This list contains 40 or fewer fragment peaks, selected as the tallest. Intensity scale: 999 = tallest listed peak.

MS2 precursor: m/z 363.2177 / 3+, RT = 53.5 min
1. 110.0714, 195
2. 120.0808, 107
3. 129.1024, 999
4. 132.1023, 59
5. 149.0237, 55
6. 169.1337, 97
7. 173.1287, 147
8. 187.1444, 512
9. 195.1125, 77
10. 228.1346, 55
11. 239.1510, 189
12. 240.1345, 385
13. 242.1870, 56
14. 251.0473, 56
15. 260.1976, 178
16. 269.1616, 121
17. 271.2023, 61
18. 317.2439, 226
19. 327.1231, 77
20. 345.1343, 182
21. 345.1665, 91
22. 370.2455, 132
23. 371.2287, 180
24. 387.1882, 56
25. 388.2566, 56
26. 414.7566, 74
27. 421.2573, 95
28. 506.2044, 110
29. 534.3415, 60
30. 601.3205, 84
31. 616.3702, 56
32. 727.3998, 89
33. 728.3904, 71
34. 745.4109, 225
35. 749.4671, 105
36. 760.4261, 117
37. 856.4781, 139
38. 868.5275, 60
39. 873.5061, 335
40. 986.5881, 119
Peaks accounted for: y1 = 132.1023; y2 = 260.1976; y3 = 388.2566; y5 = 616.3702; y6 = 745.4109; y7 = 873.5061; y8 = 986.5881; b5 = 601.3205; y2-H2O = 242.1870; y3-H2O = 370.2455; y3-NH3 = 371.2287; y6-H2O = 727.3998; y6-NH3 = 728.3904; y7-NH3 = 856.4781; a2 = 187.1444; int. KEE = 387.1882
Sequence: TLKEEVQKL
Confidence: 0.99
PTMs: none | Precursor mass error: +2.6 ppm | Cleavages seen: 8 of 8 | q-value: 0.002 | From protein: Kinetochore protein NDC80 homolog (NDC80, O14777) | Precursor neutral mass: 1086.631 Da | Order not fixed by the main ion series: none

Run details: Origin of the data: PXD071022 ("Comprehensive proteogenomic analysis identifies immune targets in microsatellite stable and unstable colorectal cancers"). The material is from Homo sapiens. Sample details: material: primary tumor tissue (colon); clinical group: colorectal adenocarcinoma; extract: HLA class I peptides (W6/32 immunoprecipitation). The workflow contained no protease digestion step. Analysis was carried out on Orbitrap Ascend.